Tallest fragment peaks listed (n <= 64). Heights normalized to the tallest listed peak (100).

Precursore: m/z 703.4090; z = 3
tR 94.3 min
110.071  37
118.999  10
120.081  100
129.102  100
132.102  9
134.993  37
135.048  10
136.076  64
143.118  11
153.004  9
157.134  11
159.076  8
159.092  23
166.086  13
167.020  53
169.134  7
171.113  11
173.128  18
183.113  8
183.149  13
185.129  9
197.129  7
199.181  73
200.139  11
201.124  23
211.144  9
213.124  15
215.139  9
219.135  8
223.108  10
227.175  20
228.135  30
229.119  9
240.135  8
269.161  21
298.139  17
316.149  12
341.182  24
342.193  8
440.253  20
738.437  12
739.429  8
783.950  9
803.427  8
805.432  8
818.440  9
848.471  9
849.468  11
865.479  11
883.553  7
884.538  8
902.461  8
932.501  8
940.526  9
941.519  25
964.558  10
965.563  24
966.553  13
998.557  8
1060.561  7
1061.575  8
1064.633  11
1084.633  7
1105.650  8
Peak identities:
y1	166.086
y2	223.108
y10	1105.650
y14++	783.950
y17++	941.519
b2	227.175
b7	803.427
y17-H2O++	932.501
a2	199.181
internal IDS-H2O	298.139
internal IDS	316.149
imm. F	120.081
Possible identities:
  IIDSLFNTVTDKKIAILGF (90%)
Calculated mass: 2107.1929 Da | Mass error: +5.8 ppm | Intensity explained: 27% | Bond coverage: 6 of 18 | From protein: UDP-glucose 6-dehydrogenase (UGDH, O60701) | Residues: 318-336 | Species: Homo sapiens | Residues the ladder does not order: D3-L5, F6-N7, T8-V9, T10-L17

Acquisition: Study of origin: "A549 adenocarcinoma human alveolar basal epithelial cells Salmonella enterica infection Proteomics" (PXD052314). The study covers Escherichia coli and Homo sapiens. Sample conditions: strain: A549; material: cells. Data were acquired on peptides that had not been treated with a protease. Which instrument and fragmentation? Orbitrap Exploris 480 and HCD.